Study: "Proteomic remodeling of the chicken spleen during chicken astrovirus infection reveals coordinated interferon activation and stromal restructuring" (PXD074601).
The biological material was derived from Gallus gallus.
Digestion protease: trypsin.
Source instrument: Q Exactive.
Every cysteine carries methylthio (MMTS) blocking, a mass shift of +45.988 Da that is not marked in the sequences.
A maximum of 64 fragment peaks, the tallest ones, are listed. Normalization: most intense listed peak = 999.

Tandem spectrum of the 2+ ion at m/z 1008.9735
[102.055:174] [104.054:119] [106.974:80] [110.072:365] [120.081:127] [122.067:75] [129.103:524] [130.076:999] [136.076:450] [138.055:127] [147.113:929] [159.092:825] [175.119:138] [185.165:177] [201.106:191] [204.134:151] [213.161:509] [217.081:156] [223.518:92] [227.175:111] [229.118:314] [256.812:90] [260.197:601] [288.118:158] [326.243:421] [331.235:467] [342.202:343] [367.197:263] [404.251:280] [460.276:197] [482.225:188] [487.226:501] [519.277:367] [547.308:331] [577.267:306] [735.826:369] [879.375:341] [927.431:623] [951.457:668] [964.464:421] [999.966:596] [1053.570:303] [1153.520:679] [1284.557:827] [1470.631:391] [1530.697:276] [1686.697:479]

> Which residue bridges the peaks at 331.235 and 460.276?
The match is glutamate (E): gap 129.041, residue mass 129.043.

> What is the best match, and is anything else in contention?
DNTRPGANTPEMWSEAIK (99%)

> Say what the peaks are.
immonium E (102.055) | immonium M (104.054) | y1-H2O (129.103) | y1 (147.113) | immonium W (159.092) | int(SE) (217.081) | y2 (260.197) | int(SEA) (288.118) | y3 (331.235) | y4 (460.276) | b4 (487.226) | y5 (547.308) | b11++ (577.267) | b13++ (735.826) | b16++ (879.375) | b9 (927.431) | y17++ (951.457) | p-H2O++ (999.966) | b11 (1153.520) | b12 (1284.557) | b13 (1470.631) | y14 (1530.697) | b15 (1686.697)

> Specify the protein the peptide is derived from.
ATP-dependent RNA helicase (DDX1, A0A8V0XI26), residues 499 to 516.

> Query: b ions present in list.
b4, b9, b11, b12, b13, b15 and b16.